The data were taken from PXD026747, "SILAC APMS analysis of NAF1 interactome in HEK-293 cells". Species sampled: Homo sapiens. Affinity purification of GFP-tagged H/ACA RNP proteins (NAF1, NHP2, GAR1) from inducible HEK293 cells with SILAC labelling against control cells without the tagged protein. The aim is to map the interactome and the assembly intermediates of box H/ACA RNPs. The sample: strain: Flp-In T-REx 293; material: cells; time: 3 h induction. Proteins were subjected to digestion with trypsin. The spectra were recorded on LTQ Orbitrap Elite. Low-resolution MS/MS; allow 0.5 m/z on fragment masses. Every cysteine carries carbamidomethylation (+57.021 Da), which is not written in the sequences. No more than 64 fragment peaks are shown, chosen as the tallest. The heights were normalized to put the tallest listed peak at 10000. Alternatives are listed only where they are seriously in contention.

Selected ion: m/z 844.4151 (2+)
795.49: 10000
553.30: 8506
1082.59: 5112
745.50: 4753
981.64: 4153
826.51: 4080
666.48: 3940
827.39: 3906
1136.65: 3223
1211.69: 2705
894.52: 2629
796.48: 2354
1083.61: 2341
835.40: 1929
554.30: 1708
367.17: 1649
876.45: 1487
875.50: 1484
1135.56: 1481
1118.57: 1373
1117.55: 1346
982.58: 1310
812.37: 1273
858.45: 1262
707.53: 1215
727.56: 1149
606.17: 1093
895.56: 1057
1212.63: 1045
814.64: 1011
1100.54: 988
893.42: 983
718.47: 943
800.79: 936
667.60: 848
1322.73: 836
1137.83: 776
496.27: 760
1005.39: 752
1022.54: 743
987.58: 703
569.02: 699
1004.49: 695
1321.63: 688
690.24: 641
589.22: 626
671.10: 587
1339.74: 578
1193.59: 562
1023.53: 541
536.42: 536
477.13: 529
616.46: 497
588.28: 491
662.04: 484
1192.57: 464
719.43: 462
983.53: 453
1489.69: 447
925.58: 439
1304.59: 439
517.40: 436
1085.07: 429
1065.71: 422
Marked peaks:
m/z 367.17: y3
m/z 496.27: y4
m/z 553.30: y5
m/z 666.48: y6
m/z 795.49: y7
m/z 894.52: y8
m/z 981.64: y9
m/z 1082.59: y10
m/z 1211.69: y11
m/z 1339.74: y12
m/z 727.56: y13^2
m/z 477.13: b4
m/z 707.53: b6
m/z 893.42: b8
m/z 1022.54: b9
m/z 1135.56: b10
m/z 1192.57: b11
m/z 1321.63: b12
m/z 536.42: y5-17
m/z 1065.71: y10-17
m/z 1193.59: y11-18
m/z 1322.73: y12-17
m/z 718.47: y13-18^2
m/z 588.28: b5-18
m/z 589.22: b5-17
m/z 690.24: b6-17
m/z 875.50: b8-18
m/z 876.45: b8-17
m/z 1004.49: b9-18
m/z 1005.39: b9-17
m/z 1117.55: b10-18
m/z 1118.57: b10-17
m/z 1304.59: b12-17
m/z 1489.69: b14-18
m/z 835.40: p-18^2
m/z 554.30: y5 13C
m/z 667.60: y6 13C
m/z 796.48: y7 13C
m/z 895.56: y8 13C
m/z 982.58: y9 13C
m/z 1023.53: b9 13C
m/z 1083.61: y10 13C
m/z 1212.63: y11 13C
ID: FSNQETSVEIGESVR(+6)
Confidence in the match: 99%
Other candidates: none found
PTMs: a heavy SILAC label on R15 | Elemental formula: C64[13C]6H112N20O28 | Theoretical neutral mass: 1686.8156 Da | Precursor mass error: +0.0 ppm | Matched intensity: 72% | Organism: Homo sapiens | Neutral mass: 1686.816 Da